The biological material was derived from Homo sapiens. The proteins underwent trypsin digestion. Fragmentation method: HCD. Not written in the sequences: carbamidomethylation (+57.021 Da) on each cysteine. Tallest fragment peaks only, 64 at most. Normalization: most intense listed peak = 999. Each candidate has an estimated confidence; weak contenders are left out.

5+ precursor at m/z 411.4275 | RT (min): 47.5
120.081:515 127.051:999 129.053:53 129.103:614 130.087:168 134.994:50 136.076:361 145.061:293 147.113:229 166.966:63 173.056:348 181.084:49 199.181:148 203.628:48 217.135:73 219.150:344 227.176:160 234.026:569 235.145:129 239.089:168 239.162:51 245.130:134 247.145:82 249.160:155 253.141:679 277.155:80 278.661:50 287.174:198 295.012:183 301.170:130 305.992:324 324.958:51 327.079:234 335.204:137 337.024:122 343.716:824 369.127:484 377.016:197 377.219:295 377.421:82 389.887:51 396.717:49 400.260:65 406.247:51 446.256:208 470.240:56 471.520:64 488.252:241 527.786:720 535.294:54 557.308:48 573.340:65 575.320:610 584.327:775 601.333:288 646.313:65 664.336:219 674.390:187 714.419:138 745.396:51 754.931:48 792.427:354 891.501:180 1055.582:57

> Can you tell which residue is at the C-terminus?
The residue is lysine (K).

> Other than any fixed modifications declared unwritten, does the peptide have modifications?
No, none to report.

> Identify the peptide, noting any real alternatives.
GDPFKDIILYVKEEMKK
Certainty: firm

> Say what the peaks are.
147.113 y1 +K, 406.247 y3 +MK, 203.628 y3++, 535.294 y4 +E, 664.336 y5 +E, 792.427 y6 +K, 396.717 y6++, 891.501 y7 +V, 446.256 y7++, 527.786 y8++ +Y, 584.327 y9++ +L, 389.887 y9+++, 754.931 y12++ +DII, 377.016 y15^5 +PFK, 173.056 b2 +GD, 129.103 y1-H2O, 130.087 y1-NH3, 575.320 y9-H2O++, 145.061 a2, 488.252 DPFK internal, 601.333 PFKDI internal, 714.419 PFKDII internal, 120.081 imm F, 136.076 imm Y, 377.219 y15^5 iso1, 377.421 y15^5 iso2